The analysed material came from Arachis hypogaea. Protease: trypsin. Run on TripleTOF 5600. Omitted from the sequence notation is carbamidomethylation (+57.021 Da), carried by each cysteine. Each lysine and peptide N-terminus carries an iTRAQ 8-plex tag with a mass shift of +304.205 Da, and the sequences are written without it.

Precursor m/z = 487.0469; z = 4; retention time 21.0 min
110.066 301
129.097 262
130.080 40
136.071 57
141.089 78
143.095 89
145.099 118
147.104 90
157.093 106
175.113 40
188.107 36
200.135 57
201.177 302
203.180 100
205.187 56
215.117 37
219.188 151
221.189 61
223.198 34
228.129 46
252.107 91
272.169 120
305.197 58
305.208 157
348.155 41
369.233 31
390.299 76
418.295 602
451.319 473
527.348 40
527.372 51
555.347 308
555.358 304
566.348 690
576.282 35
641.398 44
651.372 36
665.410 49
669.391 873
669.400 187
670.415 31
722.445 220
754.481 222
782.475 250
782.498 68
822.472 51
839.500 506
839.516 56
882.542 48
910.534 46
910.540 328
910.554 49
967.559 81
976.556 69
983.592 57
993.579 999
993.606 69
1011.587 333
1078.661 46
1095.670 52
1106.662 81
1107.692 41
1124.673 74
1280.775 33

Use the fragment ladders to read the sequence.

The precursor m/z of 487.0469 at charge 4+ translates to a neutral mass of 1944.158 Da.

y ions, from the C-terminus, starting at water plus a proton (19.018):
y1 451.319: +432.301 = K(+304.21)
y2 566.348: +115.029 = D
y3 665.410: +99.062 = V
y4 722.445: +57.035 = G
Subtracting the last y ion from MH+: 1222.72 = unidentified residues

The b ladder begins at 1.007 (a proton) and is read from the N-terminus:
b1 418.295: +417.288 = L/I with the terminal +304.21
b2 555.358: +137.063 = H
b3 669.400: +114.042 = N
b4 782.475: +113.075 = L/I
b5 839.500: +57.025 = G
b6 910.540: +71.040 = A
b7 1011.587: +101.047 = T
b8 1124.673: +113.086 = L/I
b? 1280.775: +156.102 = a gap that could be R, or G + V
What is left from the last b ion to MH+ less water: 646.38 = unidentified residues

b 1124.673 plus y 722.445 differs from the neutral mass plus two protons by 99.06 = V

Spectrum assigned to IHNIGATLVGVDK (calc. 1944.162 Da). The masses do not tell L from I, so that choice is not read from the ladders.

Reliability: very strong
Peak labels:
252.107,internal HN
390.299,a1
418.295,b1
451.319,y1
555.358,b2
566.348,y2
641.398,a3
665.410,y3
669.400,b3
722.445,y4
782.475,b4
822.472,b5-NH3
839.500,b5
882.542,a6
910.540,b6
983.592,a7
993.579,b7-H2O
1011.587,b7
1106.662,y8
1124.673,b8
1280.775,b10